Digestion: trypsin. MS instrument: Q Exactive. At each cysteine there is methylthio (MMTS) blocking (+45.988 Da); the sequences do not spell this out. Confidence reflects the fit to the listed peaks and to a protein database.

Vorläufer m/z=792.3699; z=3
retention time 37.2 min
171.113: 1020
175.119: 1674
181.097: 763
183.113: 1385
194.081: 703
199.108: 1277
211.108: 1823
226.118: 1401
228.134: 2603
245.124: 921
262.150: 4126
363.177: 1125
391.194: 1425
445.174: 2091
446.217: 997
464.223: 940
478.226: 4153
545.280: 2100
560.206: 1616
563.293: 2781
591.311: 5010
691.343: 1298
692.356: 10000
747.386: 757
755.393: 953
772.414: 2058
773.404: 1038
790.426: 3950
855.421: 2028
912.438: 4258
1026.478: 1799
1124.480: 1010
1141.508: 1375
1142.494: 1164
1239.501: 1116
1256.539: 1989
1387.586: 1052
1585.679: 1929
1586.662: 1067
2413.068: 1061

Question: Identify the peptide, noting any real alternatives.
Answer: LNPQHTVPTMDDNGYTLSESR [99%]

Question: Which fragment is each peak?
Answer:
  692.356 y6
  591.311 y5
  912.438 y8
  478.226 y4
  262.150 y2
  790.426 b7
  563.293 internal PQHTV
  228.134 b2
  445.174 internal PTMD
  772.414 b7-H2O
  855.421 y7
  1256.539 y11
  1585.679 y14
  211.108 b2-NH3
  1026.478 y9
  175.119 y1
  560.206 internal PTMDD
  391.194 y3
  226.118 internal PQ
  1141.508 y10
  691.343 b6
  199.108 internal PT
  363.177 internal PQH
  1239.501 y11-NH3
  1387.586 y12
  773.404 b7-NH3
  171.113 internal PT-CO
  1124.480 y10-NH3
  464.223 internal PQHT
  245.124 y2-NH3
  181.097 internal PT-H2O

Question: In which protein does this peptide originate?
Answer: Glutathione S-transferase GST-7 (GST-7, A0A482LU55), residues 48 to 68 (not unique: other genes encoding it, 1).

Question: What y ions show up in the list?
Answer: y1, y2, y3, y4, y5, y6, y7, y8, y9, y10, y11, y12 and y14.

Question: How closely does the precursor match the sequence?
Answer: By calculation the m/z is 792.3693, which means an error of +0.8 ppm.